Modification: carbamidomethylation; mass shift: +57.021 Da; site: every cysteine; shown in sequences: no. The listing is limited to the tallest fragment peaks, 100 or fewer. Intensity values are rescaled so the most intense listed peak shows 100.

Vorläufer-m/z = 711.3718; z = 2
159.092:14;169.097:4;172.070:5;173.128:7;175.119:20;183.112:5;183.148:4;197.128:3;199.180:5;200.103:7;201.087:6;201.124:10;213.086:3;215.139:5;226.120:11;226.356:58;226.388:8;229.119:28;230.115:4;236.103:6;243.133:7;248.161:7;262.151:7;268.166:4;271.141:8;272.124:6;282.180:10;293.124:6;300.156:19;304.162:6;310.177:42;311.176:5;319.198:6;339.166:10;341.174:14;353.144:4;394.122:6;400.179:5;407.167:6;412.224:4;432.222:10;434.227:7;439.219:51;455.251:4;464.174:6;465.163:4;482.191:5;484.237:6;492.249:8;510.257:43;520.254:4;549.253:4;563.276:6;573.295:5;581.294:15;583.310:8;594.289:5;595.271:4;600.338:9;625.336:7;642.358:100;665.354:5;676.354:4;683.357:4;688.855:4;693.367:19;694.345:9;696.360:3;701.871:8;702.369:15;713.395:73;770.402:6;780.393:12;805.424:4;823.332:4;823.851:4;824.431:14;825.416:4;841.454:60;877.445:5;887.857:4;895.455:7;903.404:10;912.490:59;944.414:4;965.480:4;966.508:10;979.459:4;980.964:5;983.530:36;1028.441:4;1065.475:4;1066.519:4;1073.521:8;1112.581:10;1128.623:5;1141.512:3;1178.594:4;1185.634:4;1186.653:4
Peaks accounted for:
y1 +R: 175.119
y2 +E: 304.162
y3 +Q: 432.222
y5 +PI: 642.358
y6 +A: 713.395
y7 +Q: 841.454
y8 +A: 912.490
y9 +A: 983.530
y10 +E: 1112.581
b3 +[Gln->pyro-Glu]-QVV: 310.177
b4 +E: 439.219
b5 +A: 510.257
b6 +A: 581.294
b8 +QA: 780.393
b9 +P: 877.445
y5-NH3: 625.336
y7-NH3: 824.431
y7-H2O++: 412.224
y9-NH3: 966.508
b5-H2O: 492.249
a2: 183.112
a3: 282.180
precursor-H2O++: 702.369
internal AP: 169.097
internal AQ: 200.103
internal EA: 201.087
internal VE-CO: 201.124
internal VE: 229.119
internal AAQ: 271.141
internal EAA: 272.124
internal VEA: 300.156
Candidate peptides: {"[Gln->pyro-Glu]-QVVEAAQAPIQER": "99%"}
PTMs: cyclisation to pyroglutamate on the N-terminus | Chemical formula: C61H100N18O21 | Calculated mass: 1420.7310 Da | Bond coverage: 10 of 12 | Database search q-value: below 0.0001 | Species: Homo sapiens | Neutral mass: 1420.729 Da

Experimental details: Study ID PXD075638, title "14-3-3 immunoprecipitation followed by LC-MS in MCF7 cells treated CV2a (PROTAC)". Taxonomy: Homo sapiens. Experimental condition: strain: MCF7; material: cells; extract: pan-14-3-3 immunoprecipitation. Proteolytic enzyme: trypsin. The instrument was Orbitrap Exploris 480, and the fragmentation method was HCD.